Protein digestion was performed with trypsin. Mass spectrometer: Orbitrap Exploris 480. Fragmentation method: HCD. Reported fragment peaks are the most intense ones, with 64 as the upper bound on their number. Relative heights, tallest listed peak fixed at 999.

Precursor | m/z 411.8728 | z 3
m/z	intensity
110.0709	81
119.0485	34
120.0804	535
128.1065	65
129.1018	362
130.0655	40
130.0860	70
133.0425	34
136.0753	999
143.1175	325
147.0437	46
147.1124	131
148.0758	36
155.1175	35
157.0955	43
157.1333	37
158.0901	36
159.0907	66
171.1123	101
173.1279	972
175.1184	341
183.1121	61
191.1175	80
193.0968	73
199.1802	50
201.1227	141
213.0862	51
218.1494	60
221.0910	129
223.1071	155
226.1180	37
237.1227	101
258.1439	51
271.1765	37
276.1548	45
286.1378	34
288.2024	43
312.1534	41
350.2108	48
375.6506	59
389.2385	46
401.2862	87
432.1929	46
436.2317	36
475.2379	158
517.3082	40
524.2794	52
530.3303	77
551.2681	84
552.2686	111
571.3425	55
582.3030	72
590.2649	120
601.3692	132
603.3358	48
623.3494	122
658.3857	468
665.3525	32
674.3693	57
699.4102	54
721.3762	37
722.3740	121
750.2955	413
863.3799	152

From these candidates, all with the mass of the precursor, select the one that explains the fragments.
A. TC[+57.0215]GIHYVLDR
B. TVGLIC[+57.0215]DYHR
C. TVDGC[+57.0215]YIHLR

Choice B, TVGLIC[+57.0215]DYHR. Looking at matched b and y ions, we get 3 for A, 9 for B and 3 for C.

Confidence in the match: 0.99
Interpreted peaks:
ion	m/z
y1	175.1184
y3	475.2379
y4	590.2649
y5	750.2955
y5^2+	375.6506
y6	863.3799
y6^2+	432.1929
b2	201.1227
b3	258.1439
y1-NH3	158.0901
b2-H2O	183.1121
a2	173.1279
int(VG-CO)	129.1018
int(GL-CO)	143.1175
int(VG)	157.0955
int(GL)	171.1123
immonium H	110.0709
immonium C(cam)	133.0425
immonium Y	136.0753